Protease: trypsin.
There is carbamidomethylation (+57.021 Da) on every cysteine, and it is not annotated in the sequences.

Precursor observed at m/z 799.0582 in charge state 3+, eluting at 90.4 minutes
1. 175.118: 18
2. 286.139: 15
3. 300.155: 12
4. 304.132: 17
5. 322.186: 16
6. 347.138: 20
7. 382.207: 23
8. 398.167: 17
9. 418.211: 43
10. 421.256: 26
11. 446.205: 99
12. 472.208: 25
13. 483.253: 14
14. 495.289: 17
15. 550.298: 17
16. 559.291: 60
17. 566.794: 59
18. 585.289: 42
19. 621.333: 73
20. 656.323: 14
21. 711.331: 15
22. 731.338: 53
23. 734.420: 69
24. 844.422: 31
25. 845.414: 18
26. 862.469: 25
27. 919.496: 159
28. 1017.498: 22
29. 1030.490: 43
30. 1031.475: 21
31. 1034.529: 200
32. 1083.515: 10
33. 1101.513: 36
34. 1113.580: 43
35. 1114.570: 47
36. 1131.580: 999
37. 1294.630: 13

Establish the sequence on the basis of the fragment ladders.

Precursor m/z 799.0582 at 3+ works out to 2394.153 Da neutral mass.

y series read C-terminus first; origin at water plus a proton (19.018):
y1 175.118: +156.100 = R
y2 322.186: +147.068 = F
y3 421.256: +99.070 = V
y4 550.298: +129.042 = E
y5 621.333: +71.035 = A
y6 734.420: +113.087 = L/I
y7 862.469: +128.049 = Q
y8 919.496: +57.027 = G
y9 1034.529: +115.033 = a gap consistent with D
y10 1131.580: +97.051 = P
y11 1294.630: +163.050 = Y
From the final y ion to the whole peptide (MH+): 1100.53 = residues left unassigned

Series: b; read from: N-terminus; start: a proton (1.007):
b(n) 347.138: +346.131 = residues left unassigned
b(n) 446.205: +99.067 = V
b(n) 559.291: +113.086 = L/I
b(n) 731.338: +172.047 = possibly D + G
b(n) 844.422: +113.084 = L/I
b(n) 1030.490: +186.068 = possibly W, or A + D, or E + G
b(n) 1101.513: +71.023 = A

From these steps alone: [346.131]VL[172.047]L[186.068]AYP[115.033]GQLAEVFR. Mass does not tell L from I, so L stands for either.

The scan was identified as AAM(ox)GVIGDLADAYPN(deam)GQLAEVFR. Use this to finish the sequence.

346.131 = AAM(ox)G (calculated 346.131)
172.047 = GD (calculated 172.048)
186.068 = AD (calculated 186.064)
115.033 = N(deam) (calculated 115.027)
Calculated mass 2394.153 Da; observed 2394.153 Da.

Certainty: 0.99
Peak assignments: [(175.118, "y1"), (286.139, "internal IGD"), (300.155, "internal DLA"), (304.132, "internal M(ox)GV"), (322.186, "y2"), (347.138, "b4"), (382.207, "b5-64"), (398.167, "internal PN(deam)GQ"), (418.211, "a5"), (421.256, "y3"), (446.205, "b5"), (495.289, "b6-64"), (550.298, "y4"), (559.291, "b6"), (621.333, "y5"), (731.338, "b8"), (734.420, "y6"), (844.422, "b9"), (862.469, "y7"), (919.496, "y8"), (1017.498, "y9-17"), (1030.490, "b11"), (1034.529, "y9"), (1083.515, "b12-18"), (1101.513, "b12"), (1113.580, "y10-18"), (1131.580, "y10"), (1294.630, "y11")]